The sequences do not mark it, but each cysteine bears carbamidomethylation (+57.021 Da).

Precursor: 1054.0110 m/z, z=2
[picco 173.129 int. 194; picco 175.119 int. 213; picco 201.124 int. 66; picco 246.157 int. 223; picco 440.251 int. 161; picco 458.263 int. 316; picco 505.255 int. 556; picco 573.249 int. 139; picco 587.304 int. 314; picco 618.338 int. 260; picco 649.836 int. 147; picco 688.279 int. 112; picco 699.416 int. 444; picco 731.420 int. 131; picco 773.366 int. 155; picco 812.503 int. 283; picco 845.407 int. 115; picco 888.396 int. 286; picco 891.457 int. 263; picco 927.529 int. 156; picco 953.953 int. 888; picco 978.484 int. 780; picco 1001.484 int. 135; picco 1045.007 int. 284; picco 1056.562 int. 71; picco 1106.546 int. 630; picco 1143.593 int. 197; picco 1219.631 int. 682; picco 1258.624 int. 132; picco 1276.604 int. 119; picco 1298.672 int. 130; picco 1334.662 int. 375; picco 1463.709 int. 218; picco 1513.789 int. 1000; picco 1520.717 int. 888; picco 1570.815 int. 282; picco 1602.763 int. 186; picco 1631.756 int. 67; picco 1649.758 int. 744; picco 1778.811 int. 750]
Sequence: SIKEEGEDLQSCLICVAR
ID confidence: very high, 99%
Alternatives: nothing close
Elemental formula: C86H147N25O32S2
Monoisotopic mass: 2106.0085 Da
Share of listed intensity explained: 75%
Protein: Nuclear receptor coactivator 2 (NCOA2, Q15596)
Measured neutral mass: 2106.007 Da
Identified fragments: 173.129 = a2, 175.119 = y1, 201.124 = b2, 246.157 = y2, 440.251 = b4-H2O, 458.263 = b4, 505.255 = y4, 587.304 = b5, 618.338 = y5, 731.420 = y6, 773.366 = b7, 888.396 = b8, 891.457 = y7, 953.953 = y16++, 978.484 = y8, 1001.484 = b9, 1045.007 = precursor-H2O++, 1106.546 = y9, 1219.631 = y10, 1334.662 = y11, 1463.709 = y12, 1520.717 = y13, 1602.763 = b14, 1631.756 = y14-H2O, 1649.758 = y14, 1778.811 = y15

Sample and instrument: This sample is of Homo sapiens origin. Sample details: run type: fraction series; strain: MHCC97H; material: cells; health: hepatocellular carcinoma; method: Q Exactive, data-dependent LC-MS/MS; fraction: fraction 2. The peptide ions were fragmented by HCD.